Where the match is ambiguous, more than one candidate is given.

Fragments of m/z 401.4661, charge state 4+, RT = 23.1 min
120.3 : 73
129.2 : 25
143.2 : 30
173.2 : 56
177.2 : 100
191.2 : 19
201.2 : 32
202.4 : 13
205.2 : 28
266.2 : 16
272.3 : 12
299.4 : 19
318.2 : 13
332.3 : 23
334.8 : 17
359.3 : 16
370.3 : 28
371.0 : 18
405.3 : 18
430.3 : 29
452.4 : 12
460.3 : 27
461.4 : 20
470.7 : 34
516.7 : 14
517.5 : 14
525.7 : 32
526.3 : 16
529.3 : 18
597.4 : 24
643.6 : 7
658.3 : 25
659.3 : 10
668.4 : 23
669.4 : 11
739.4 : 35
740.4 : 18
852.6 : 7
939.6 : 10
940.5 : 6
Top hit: GFLSMQSLAAHKGQK - 99%
Mods: none; Elemental formula: C70H115N21O20S; Theoretical neutral mass: 1601.8348 Da; Matched intensity: 55%; Cleavages seen: 10 of 14; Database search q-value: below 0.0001; From protein: NEDD4-binding protein 3 (N4bp3, Q8C7U1); Residues: 123-137
Identified fragments:
120.3 : 73 (imm(F))
129.2 : 25 (?)
143.2 : 30 (?)
173.2 : 56 (?)
177.2 : 100 (a2)
191.2 : 19 (?)
201.2 : 32 (?)
202.4 : 13 (?)
205.2 : 28 (b2)
266.2 : 16 (?)
272.3 : 12 (?)
299.4 : 19 (y5^2)
318.2 : 13 (b3)
332.3 : 23 (y3)
334.8 : 17 (y6^2)
359.3 : 16 (?)
370.3 : 28 (y7^2)
371.0 : 18 (?)
405.3 : 18 (b4)
430.3 : 29 (?)
452.4 : 12 (?)
460.3 : 27 (y4)
461.4 : 20 (?)
470.7 : 34 (y9^2)
516.7 : 14 (?)
517.5 : 14 (?)
525.7 : 32 (?)
526.3 : 16 (?)
529.3 : 18 (?)
597.4 : 24 (y5)
643.6 : 7 (y12^2)
658.3 : 25 (?)
659.3 : 10 (?)
668.4 : 23 (y6)
669.4 : 11 (y6 13C)
739.4 : 35 (y7)
740.4 : 18 (y7 13C)
852.6 : 7 (y8)
939.6 : 10 (y9)
940.5 : 6 (y9 13C)

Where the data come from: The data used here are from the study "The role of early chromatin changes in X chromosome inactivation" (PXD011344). The biological source of the sample is Mus musculus. Recorded for this sample: strain: TX1072 female embryonic stem cell line or derived clone; material: embryonic stem cell nuclear extract; extract: anti-FLAG immunoprecipitation, on-bead digest. Peptides were generated by digestion with trypsin. Mass spectrometer: Orbitrap Fusion. Fragmentation method: HCD. MS2 resolution: low (0.5 m/z tolerance).